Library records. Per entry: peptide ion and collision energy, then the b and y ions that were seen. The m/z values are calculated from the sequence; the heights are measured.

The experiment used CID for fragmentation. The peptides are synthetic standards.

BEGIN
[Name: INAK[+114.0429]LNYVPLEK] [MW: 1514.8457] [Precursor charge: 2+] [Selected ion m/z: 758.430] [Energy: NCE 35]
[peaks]
m/z 1369.747, int 4, id b11
m/z 1288.726, int 5, id y10
m/z 1240.705, int 3, id b10
m/z 1217.689, int 5, id y9
m/z 1127.621, int 1, id b9
m/z 1030.568, int 56, id b8
m/z 975.551, int 36, id y8
m/z 931.500, int 9, id b7
m/z 862.467, int 29, id y7
m/z 768.436, int 2, id b6
m/z 748.424, int 9, id y6
m/z 701.888, int 16, id y11^2
m/z 685.377, int 2, id b11^2
m/z 654.393, int 14, id b5
m/z 644.867, int 30, id y10^2
m/z 609.348, int 6, id y9^2
m/z 585.361, int 18, id y5
m/z 541.309, int 11, id b4
m/z 486.292, int 100, id y4
m/z 389.239, int 2, id y3
m/z 299.171, int 2, id b3
m/z 276.155, int 4, id y2
m/z 228.134, int 2, id b2
END

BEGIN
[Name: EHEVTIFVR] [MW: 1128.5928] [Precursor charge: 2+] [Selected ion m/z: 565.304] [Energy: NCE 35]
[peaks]
m/z 1000.557, int 5, id y8
m/z 955.488, int 5, id b8
m/z 863.499, int 100, id y7
m/z 856.420, int 3, id b7
m/z 734.456, int 57, id y6
m/z 709.352, int 5, id b6
m/z 635.388, int 82, id y5
m/z 596.267, int 3, id b5
m/z 534.340, int 33, id y4
m/z 500.782, int 23, id y8^2
m/z 495.220, int 12, id b4
m/z 478.248, int 6, id b8^2
m/z 428.714, int 2, id b7^2
m/z 421.256, int 44, id y3
m/z 396.151, int 27, id b3
m/z 274.187, int 9, id y2
m/z 267.674, int 4, id y4^2
m/z 267.109, int 24, id b2
m/z 175.119, int 6, id y1
END

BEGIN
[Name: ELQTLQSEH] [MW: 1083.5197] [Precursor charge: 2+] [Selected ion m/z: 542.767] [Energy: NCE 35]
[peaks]
m/z 929.457, int 2, id b8
m/z 842.400, int 20, id y7
m/z 714.342, int 77, id y6
m/z 713.383, int 8, id b6
m/z 613.294, int 42, id y5
m/z 585.324, int 12, id b5
m/z 500.210, int 100, id y4
m/z 478.246, int 2, id y8^2
m/z 472.240, int 5, id b4
m/z 421.704, int 23, id y7^2
m/z 372.151, int 74, id y3
m/z 371.193, int 6, id b3
m/z 285.119, int 3, id y2
m/z 243.134, int 6, id b2
m/z 156.077, int 3, id y1
END

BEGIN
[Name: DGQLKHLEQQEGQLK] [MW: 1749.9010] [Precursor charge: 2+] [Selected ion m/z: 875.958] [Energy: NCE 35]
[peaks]
m/z 1491.719, int 3, id b13
m/z 1363.660, int 2, id b12
m/z 1337.717, int 6, id y11
m/z 1306.639, int 9, id b11
m/z 1209.622, int 66, id y10
m/z 1177.596, int 5, id b10
m/z 1072.563, int 26, id y9
m/z 1049.537, int 6, id b9
m/z 959.479, int 20, id y8
m/z 921.479, int 13, id b8
m/z 830.437, int 12, id y7
m/z 818.444, int 100, id y14^2
m/z 802.905, int 15, id b14^2
m/z 792.436, int 14, id b7
m/z 789.934, int 2, id y13^2
m/z 746.363, int 10, id b13^2
m/z 725.904, int 9, id y12^2
m/z 702.378, int 5, id y6
m/z 682.334, int 2, id b12^2
m/z 679.352, int 1, id b6
m/z 669.362, int 10, id y11^2
m/z 653.823, int 2, id b11^2
m/z 605.315, int 8, id y10^2
m/z 574.320, int 5, id y5
m/z 542.293, int 2, id b5
m/z 445.277, int 10, id y4
m/z 414.198, int 7, id b4
m/z 301.114, int 7, id b3
m/z 260.197, int 1, id y2
END

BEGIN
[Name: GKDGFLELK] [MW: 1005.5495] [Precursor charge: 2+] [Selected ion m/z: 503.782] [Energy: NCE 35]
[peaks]
m/z 860.451, int 19, id b8
m/z 747.367, int 7, id b7
m/z 649.392, int 1, id y5
m/z 618.325, int 7, id b6
m/z 475.271, int 100, id y8^2
m/z 430.729, int 18, id b8^2
m/z 411.224, int 2, id y7^2
m/z 389.239, int 5, id y3
m/z 374.187, int 3, id b7^2
m/z 358.172, int 3, id b4
m/z 301.151, int 1, id b3
m/z 260.197, int 13, id y2
m/z 253.124, int 1, id b5^2
m/z 147.113, int 5, id y1
END

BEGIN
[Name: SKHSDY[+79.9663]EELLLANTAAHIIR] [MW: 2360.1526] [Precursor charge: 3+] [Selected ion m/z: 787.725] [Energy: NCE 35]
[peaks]
m/z 1466.656, int 4, id b12
m/z 1395.619, int 7, id b11
m/z 1282.535, int 22, id b10
m/z 1192.716, int 13, id y11
m/z 1169.451, int 22, id b9
m/z 1094.028, int 98, id b19^2
m/z 1079.632, int 38, id y10
m/z 1073.520, int 84, id y18^2
m/z 1056.367, int 13, id b8
m/z 1037.486, int 40, id b18^2
m/z 1004.991, int 80, id y17^2
m/z 980.944, int 15, id b17^2
m/z 966.548, int 84, id y9
m/z 961.475, int 15, id y16^2
m/z 927.324, int 13, id b7
m/z 912.414, int 31, id b16^2
m/z 903.961, int 55, id y15^2
m/z 895.511, int 95, id y8
m/z 876.896, int 11, id b15^2
m/z 841.377, int 25, id b14^2
m/z 798.282, int 5, id b6
m/z 790.853, int 2, id b13^2
m/z 782.446, int 7, id y14^2
m/z 781.468, int 27, id y7
m/z 733.832, int 58, id b12^2
m/z 717.925, int 13, id y13^2
m/z 698.313, int 65, id b11^2
m/z 680.420, int 69, id y6
m/z 653.404, int 11, id y12^2
m/z 641.771, int 76, id b10^2
m/z 609.383, int 45, id y5
m/z 596.862, int 15, id y11^2
m/z 585.229, int 100, id b9^2
m/z 555.252, int 29, id b5
m/z 540.320, int 15, id y10^2
m/z 538.346, int 44, id y4
m/z 528.687, int 22, id b8^2
m/z 483.778, int 7, id y9^2
m/z 464.166, int 4, id b7^2
m/z 448.259, int 7, id y8^2
m/z 440.225, int 9, id b4
m/z 401.287, int 15, id y3
m/z 399.645, int 4, id b6^2
m/z 391.238, int 7, id y7^2
m/z 353.193, int 5, id b3
m/z 340.714, int 9, id y6^2
m/z 288.203, int 15, id y2
m/z 269.677, int 5, id y4^2
END

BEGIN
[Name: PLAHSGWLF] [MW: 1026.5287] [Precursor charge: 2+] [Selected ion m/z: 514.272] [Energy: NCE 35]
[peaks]
m/z 930.483, int 1, id y8
m/z 862.457, int 49, id b8
m/z 817.399, int 6, id y7
m/z 749.373, int 37, id b7
m/z 746.362, int 2, id y6
m/z 609.303, int 2, id y5
m/z 563.294, int 3, id b6
m/z 506.272, int 11, id b5
m/z 465.250, int 2, id y3
m/z 431.732, int 100, id b8^2
m/z 419.240, int 8, id b4
m/z 409.203, int 4, id y7^2
m/z 375.190, int 27, id b7^2
m/z 373.685, int 4, id y6^2
m/z 282.181, int 1, id b3
m/z 279.170, int 15, id y2
m/z 211.144, int 2, id b2
m/z 166.086, int 14, id y1
END